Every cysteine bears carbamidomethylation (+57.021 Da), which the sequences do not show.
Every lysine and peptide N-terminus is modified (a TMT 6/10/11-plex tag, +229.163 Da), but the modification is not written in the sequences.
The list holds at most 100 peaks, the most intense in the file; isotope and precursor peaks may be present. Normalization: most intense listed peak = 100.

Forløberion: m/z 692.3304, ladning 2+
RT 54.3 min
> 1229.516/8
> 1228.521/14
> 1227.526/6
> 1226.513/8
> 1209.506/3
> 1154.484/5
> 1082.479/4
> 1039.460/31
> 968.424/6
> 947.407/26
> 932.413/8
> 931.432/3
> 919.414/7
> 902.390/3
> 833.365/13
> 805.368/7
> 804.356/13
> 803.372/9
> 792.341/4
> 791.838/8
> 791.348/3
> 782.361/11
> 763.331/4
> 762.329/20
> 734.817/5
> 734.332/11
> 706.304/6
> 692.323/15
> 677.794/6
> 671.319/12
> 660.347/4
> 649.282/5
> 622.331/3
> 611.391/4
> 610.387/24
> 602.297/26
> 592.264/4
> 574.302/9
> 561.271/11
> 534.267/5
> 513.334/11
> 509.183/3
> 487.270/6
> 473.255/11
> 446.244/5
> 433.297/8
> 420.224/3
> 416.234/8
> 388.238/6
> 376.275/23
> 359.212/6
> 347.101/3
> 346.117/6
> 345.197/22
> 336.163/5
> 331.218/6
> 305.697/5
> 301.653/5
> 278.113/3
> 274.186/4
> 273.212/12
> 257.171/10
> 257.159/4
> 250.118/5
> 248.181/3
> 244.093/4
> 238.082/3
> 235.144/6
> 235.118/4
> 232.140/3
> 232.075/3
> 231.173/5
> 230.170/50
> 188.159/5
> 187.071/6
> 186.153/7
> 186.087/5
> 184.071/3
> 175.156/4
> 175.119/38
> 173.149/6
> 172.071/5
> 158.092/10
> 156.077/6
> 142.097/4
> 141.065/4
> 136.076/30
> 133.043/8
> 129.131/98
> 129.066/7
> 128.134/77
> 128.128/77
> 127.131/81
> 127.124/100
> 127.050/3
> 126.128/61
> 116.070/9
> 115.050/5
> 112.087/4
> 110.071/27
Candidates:
1) DAGECANYVR (confidence 0.99)
Mass error: +0.8 ppm | Matched intensity: 67% | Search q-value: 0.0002 | Taxon: Homo sapiens | Order taken from the database: none
Matched peaks: immonium R-NH3 (112.087) | tag reporter (126.128) | tag reporter (127.124) | tag reporter (127.131) | tag reporter (128.128) | tag reporter (128.134) | tag reporter (129.131) | immonium C(cam) (133.043) | immonium Y (136.076) | y1-NH3 (158.092) | y1 (175.119) | intact tag (230.170) | intact tag M+1 (231.173) | y2-NH3 (257.159) | y2 (274.186) | b1 (345.197) | int CAN (346.117) | int GEC (347.101) | a2 (388.238) | b2 (416.234) | y3-NH3 (420.224) | b3 (473.255) | int CANY (509.183) | y4-NH3 (534.267) | a4 (574.302) | b4 (602.297) | y5 (622.331) | a5 (734.332) | b5 (762.329) | b5 M+1 (763.331) | y6 (782.361) | a6 (805.368) | b6 (833.365) | a7 (919.414) | b7 (947.407) | y8 (968.424) | y9 (1039.460)

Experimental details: The sample under study is from Homo sapiens. Experimental condition: strain: KKU-055; material: biliary tract cancer cells; extract: whole proteome. The protease used was trypsin. The mass spectrometer used for acquisition was Q Exactive.